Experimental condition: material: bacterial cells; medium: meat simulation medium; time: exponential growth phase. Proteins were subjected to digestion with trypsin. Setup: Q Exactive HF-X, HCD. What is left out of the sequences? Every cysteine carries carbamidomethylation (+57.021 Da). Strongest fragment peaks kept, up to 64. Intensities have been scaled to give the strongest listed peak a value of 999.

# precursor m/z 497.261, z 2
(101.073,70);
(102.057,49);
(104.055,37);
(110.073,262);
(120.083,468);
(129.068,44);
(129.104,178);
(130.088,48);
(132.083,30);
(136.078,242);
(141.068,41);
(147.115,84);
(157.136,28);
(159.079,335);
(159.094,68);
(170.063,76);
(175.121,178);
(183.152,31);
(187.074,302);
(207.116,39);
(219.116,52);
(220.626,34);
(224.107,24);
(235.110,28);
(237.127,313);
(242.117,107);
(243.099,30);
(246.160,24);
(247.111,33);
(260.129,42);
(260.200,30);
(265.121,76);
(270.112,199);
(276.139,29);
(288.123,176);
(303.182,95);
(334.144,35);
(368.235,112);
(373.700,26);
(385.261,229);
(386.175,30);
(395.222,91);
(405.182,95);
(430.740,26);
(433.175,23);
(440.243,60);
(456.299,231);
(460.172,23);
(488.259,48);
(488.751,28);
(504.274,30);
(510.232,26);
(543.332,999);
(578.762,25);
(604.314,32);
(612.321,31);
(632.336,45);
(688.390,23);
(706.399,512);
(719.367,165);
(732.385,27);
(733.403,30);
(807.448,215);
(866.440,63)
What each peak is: 543.332 = y5 | 706.399 = y6 | 159.079 = a2 | 237.127 = internal TY-28 | 187.074 = b2 | 136.078 = Imm-Y | 456.299 = y4 | 385.261 = y3 | 807.448 = y7 | 270.112 = b3-18 | 175.121 = y1 | 288.123 = b3 | 368.235 = y3-17 | 395.222 = y7-18(2+) | 265.121 = internal TY | 488.259 = precursor-18(2+) | 260.129 = a3 | 247.111 = internal TY-18 | 488.751 = precursor-17(2+) | 430.740 = y8-18(2+) | 433.175 = b4-18 | 688.390 = y6-18
Candidate sequences:
#1 DATYSAPLR: 99%
Modifications: none
Theoretical neutral mass: 992.4927 Da
Intensity explained: 62%
Bond coverage: 6 of 8
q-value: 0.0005
Source protein: DNA-directed RNA polymerase subunit beta (rpoB, A0A1D2JV75)
Protein positions: 85-93
Species: Brochothrix thermosphacta
Neutral mass: 992.507 Da
Order taken from the database: D1-A2, P7-L8
Probably co-isolated: GAFSQDEIK/2 at m/z 497.75, with 129.068 = b2 | 147.115 = y1 | 260.200 = y2 | 276.139 = b3 | 504.274 = y4 | 632.336 = y5 | 719.367 = y6 | 866.440 = y7